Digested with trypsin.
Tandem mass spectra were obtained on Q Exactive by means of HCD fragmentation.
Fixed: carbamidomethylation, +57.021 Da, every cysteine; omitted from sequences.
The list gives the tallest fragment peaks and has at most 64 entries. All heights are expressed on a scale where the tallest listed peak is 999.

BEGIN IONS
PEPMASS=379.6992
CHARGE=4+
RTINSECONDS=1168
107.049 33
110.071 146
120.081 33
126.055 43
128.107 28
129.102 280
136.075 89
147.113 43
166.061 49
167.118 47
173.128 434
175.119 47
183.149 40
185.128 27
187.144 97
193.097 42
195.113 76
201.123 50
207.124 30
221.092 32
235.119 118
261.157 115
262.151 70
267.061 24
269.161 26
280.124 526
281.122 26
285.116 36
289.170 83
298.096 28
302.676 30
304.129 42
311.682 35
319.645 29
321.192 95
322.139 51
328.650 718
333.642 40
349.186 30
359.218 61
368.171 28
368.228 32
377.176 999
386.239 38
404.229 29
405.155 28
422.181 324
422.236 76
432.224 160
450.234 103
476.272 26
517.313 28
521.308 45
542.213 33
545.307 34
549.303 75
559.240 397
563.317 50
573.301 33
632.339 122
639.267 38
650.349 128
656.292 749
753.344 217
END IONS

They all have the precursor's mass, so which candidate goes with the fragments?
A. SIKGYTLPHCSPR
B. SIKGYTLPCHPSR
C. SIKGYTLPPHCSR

Choice C, SIKGYTLPPHCSR.

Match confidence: near certain
Interpreted peaks:
m/z 110.071: immonium H
m/z 136.075: immonium Y
m/z 167.118: int(PP-CO)
m/z 173.128: a2
m/z 175.119: y1
m/z 193.097: int(GY-CO)
m/z 195.113: int(PP)
m/z 201.123: b2
m/z 207.124: int(PH-CO)
m/z 221.092: int(GY)
m/z 235.119: int(PH)
m/z 262.151: y2
m/z 280.124: y4++
m/z 298.096: int(HC)
m/z 304.129: int(GYT-H2O)
m/z 319.645: y5-H2O++
m/z 322.139: int(GYT)
m/z 328.650: y5++
m/z 349.186: int(KGY)
m/z 368.171: y6-H2O++
m/z 368.228: b4-H2O
m/z 377.176: y6++
m/z 386.239: b4
m/z 405.155: y3-NH3
m/z 422.181: y3
m/z 422.236: b8-NH3++
m/z 450.234: int(KGYT)
m/z 521.308: a5
m/z 542.213: y4-NH3
m/z 549.303: b5
m/z 559.240: y4
m/z 632.339: b6-H2O
m/z 639.267: y5-NH3
m/z 650.349: b6
m/z 656.292: y5
m/z 753.344: y6